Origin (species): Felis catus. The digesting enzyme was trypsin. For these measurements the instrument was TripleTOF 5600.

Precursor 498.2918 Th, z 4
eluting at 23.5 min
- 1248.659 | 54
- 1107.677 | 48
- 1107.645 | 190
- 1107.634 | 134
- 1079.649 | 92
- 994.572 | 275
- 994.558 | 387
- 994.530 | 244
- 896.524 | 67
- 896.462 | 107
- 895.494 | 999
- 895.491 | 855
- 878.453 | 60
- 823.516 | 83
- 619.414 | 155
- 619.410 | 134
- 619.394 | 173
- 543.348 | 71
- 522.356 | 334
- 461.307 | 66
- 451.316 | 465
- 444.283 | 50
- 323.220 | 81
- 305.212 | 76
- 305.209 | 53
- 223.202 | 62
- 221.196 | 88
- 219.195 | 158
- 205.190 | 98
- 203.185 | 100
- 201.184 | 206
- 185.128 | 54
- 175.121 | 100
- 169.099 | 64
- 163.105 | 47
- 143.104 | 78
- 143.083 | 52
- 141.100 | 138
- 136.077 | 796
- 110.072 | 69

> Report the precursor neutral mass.
1989.138 Da, obtained as 4 × (m/z − 1.00728).

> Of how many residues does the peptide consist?
12 residues.

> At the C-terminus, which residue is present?
Lysine, i.e. K.

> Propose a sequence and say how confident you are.
[iTRAQ8plex]-RVYGDVIYTPAK[iTRAQ8plex] (prob. 99%)

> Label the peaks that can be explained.
451.316	y1
522.356	y2
619.410	y3
461.307	b1
895.494	b5
994.558	b6
1107.645	b7
543.348	b2-NH3
878.453	b5-NH3
1079.649	a7
136.077	immonium Y
305.212	tag ion

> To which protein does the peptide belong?
Succinate-semialdehyde dehydrogenase (ALDH5A1, A0ABI7ZDB1), residues 161 to 172.